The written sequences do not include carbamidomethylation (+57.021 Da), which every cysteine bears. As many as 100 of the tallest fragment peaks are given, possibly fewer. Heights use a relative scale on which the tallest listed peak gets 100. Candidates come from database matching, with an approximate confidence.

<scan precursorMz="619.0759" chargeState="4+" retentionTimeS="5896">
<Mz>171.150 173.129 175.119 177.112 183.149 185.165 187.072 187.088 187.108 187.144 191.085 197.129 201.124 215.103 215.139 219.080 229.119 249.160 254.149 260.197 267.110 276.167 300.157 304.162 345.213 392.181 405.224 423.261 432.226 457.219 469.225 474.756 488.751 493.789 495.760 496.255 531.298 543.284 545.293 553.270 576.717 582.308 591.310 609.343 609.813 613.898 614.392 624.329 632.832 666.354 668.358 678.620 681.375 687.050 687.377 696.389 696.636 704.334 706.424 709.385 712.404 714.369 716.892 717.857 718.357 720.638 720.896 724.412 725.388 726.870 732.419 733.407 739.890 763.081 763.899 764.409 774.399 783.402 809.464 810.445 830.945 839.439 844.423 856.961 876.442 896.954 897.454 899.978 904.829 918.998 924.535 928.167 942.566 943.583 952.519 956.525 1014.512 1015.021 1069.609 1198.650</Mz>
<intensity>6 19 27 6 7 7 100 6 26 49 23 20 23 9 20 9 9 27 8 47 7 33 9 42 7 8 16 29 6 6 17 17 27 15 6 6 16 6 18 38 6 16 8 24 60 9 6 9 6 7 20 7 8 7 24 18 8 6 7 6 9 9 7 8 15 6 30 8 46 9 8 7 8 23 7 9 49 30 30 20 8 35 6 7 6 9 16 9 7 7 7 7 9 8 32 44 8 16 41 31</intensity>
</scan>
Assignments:
mz,ion
260.197,y2 +LK
423.261,y3 +Y
609.343,y4 +W
809.464,y6 +SL
956.525,y7 +F
1069.609,y8 +L
1198.650,y9 +E
668.358,y10^2 +H
687.050,y17^3
725.388,y18^3 +D
763.081,y19^3 +L
187.072,b2 +DA
300.157,b3 +L
876.442,b16^2
457.219,internal DQGR
Best hit: DALDQGRPLTAHELFSLWYLK (confidence 99%)
Modifications: none | Molecular formula: C115H173N29O32 | Monoisotopic mass: 2472.2801 Da | Intensity explained: 27% | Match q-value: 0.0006 | Protein match: Uncharacterized protein (MXAN_4289, Q1D4F9) | Precursor neutral mass: 2472.274 Da

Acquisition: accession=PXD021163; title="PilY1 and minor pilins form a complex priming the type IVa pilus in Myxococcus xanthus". Species sampled: Myxococcus xanthus DK 1622. Experimental condition: strain: DK1622 derivative. The proteins had been digested by trypsin. The instrument was Q Exactive.